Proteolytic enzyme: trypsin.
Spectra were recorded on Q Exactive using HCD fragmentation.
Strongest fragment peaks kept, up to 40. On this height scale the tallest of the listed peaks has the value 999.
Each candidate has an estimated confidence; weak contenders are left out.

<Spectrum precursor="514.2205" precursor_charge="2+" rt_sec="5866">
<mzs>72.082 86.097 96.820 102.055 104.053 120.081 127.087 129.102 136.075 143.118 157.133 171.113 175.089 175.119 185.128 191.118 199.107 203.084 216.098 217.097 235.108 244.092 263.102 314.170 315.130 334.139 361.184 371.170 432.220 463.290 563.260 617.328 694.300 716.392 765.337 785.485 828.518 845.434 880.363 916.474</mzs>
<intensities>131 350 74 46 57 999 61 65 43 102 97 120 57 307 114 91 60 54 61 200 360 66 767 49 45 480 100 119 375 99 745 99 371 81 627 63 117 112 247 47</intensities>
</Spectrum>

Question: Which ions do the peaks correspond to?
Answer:
175.119	y1
361.184	y3
432.220	y4
563.260	y5
694.300	y6
765.337	y7
880.363	y8
263.102	b2
334.139	b3
235.108	a2
175.089	internal AM-CO
203.084	internal AM
104.053	imm(M)
120.081	imm(F)

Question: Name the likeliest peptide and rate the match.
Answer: FDAMMAADR
How sure: high, 99%
Alternative assignments: none close

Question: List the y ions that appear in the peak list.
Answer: y1, y3, y4, y5, y6, y7 and y8.

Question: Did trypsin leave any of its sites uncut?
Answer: No missed sites.

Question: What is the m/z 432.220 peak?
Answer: m/z 432.220 is labelled y4, which refers to the last 4 residues (AADR), charge 1+.

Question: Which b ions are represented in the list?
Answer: b2 and b3.